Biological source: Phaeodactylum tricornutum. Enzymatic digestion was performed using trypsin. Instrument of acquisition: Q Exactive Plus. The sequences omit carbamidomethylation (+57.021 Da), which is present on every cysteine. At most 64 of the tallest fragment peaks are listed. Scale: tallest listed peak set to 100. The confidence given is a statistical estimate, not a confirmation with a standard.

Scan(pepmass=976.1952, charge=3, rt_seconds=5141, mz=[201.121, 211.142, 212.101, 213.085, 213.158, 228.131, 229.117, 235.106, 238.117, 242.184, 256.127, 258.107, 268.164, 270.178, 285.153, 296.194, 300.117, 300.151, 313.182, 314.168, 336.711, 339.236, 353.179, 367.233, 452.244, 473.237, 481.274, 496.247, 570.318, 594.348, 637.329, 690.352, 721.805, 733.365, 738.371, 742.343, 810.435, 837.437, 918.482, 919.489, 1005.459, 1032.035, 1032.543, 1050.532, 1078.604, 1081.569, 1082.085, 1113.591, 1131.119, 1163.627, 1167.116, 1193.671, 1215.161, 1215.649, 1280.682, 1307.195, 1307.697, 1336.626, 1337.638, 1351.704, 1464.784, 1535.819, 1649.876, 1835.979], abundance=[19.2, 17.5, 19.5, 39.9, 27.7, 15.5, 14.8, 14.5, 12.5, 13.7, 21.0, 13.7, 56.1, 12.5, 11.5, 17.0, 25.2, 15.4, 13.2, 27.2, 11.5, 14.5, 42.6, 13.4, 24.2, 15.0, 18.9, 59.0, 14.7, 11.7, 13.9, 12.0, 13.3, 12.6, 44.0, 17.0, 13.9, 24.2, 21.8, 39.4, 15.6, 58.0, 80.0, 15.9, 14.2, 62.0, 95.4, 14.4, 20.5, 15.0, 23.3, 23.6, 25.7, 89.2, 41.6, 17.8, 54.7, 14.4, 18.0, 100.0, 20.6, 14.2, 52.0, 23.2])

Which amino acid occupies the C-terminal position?
It is arginine (R).

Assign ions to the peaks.
496.247: y4
738.371: y6
837.437: y7
1078.604: y9
1193.671: y10
1280.682: y11
1351.704: y12
1464.784: y13
1535.819: y14
1649.876: y15
1835.979: y16
918.482: y16(2+)
1032.035: y18(2+)
1081.569: y19(2+)
1131.119: y20(2+)
1215.161: y22(2+)
1307.195: y24(2+)
314.168: b3
238.117: SPA-H2O internal
256.127: SPA internal
268.164: PAV internal
270.178: AVV internal
300.117: DPS internal
300.151: LEG internal
313.182: VVN internal
353.179: PSPA internal
367.233: PAVV internal
452.244: PSPAV internal
481.274: PAVVN internal
1032.543: y18(2+) iso1

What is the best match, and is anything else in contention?
VVDPSPAVVNLWNAIASDKIVLEGYTR (confidence 0.99)

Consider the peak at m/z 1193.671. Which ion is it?
That's y10 at m/z 1193.671, in other words the last 10 residues (DKIVLEGYTR), charge 1+.

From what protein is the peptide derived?
Uncharacterized protein (PHATRDRAFT_47721, B7G4N4), residues 24 to 50.

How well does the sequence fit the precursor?
That is an error of +1.3 ppm, since the calculated m/z is 976.1939.